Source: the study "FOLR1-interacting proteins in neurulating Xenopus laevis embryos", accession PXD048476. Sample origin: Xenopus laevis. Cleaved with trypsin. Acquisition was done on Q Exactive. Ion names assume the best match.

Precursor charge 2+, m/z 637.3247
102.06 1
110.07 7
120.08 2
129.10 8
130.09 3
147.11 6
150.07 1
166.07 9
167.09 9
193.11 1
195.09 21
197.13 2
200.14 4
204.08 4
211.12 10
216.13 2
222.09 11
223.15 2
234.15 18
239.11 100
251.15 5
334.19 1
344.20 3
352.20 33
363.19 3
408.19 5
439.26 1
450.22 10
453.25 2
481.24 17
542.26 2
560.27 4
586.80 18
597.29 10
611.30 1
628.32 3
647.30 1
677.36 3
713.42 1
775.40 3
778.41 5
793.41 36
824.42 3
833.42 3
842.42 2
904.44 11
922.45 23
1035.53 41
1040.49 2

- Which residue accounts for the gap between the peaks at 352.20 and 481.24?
  The match is glutamate (E): gap 129.04, residue mass 129.04.

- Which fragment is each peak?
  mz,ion
147.11,y(1)
234.15,y(2)
363.19,y(3)
450.22,y(4)
597.29,y(5)
793.41,y(7)
922.45,y(8)
1035.53,y(9)
586.80,y(10)^2+
239.11,b(2)
352.20,b(3)
481.24,b(4)
677.36,b(6)
129.10,y(1)-H2O
130.09,y(1)-NH3
216.13,y(2)-H2O
775.40,y(7)-H2O
904.44,y(8)-H2O
334.19,b(3)-H2O
211.12,a(2)
453.25,a(4)
628.32,parent-H2O^2+
197.13,internal-PV
223.15,internal-HI-CO
251.15,internal-HI
344.20,internal-PVF
439.26,internal-IEPV
560.27,internal-PVFSE
647.30,internal-PVFSES
102.06,imm. E
110.07,imm. H
120.08,imm. F

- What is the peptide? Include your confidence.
  THIEPVFSESK
Confidence in the match: 99%
Other candidates: n/a